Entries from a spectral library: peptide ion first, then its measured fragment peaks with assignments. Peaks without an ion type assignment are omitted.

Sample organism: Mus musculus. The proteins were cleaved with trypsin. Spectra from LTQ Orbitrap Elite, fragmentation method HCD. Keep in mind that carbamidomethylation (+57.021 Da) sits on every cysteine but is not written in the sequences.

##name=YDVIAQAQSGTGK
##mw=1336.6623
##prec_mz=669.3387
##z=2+
(136.075 121) [immonium Y] (251.103 82) [a2] (279.098 385) [b2] (378.166 674) [b3] (449.229 96) [y5] (530.295 111) [y11++] (560.269 136) [y6-NH3] (577.294 161) [y6]
(648.333 256) [y7] (759.354 90) [y8-NH3] (776.385 381) [y8] (830.392 117) [y9-NH3] (847.425 999) [y9] (960.509 348) [y10] (1059.584 123) [y11]
Conf.: 0.99

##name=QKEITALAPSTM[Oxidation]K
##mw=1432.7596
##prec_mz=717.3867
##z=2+
(239.149 107) [b2-H2O] (240.133 143) [b2-NH3] (386.205 65) [b3] (482.264 93) [b4-NH3] (515.284 66) [y5-CH4SO] (579.280 317) [y5] (650.315 187) [y6] (654.346 86) [b6-NH3]
(685.384 99) [p-CH4SO++] (708.381 934) [p-H2O++] (708.876 999) [p-NH3++] (763.402 125) [y7] (767.432 93) [b7-NH3] (834.447 143) [y8] (838.463 86) [b8-NH3] (935.482 205) [y9]
(1048.561 124) [y10] (1177.619 214) [y11]
Conf.: 0.95
Other contenders: QKEITALAP[Oxidation]STMK	0.05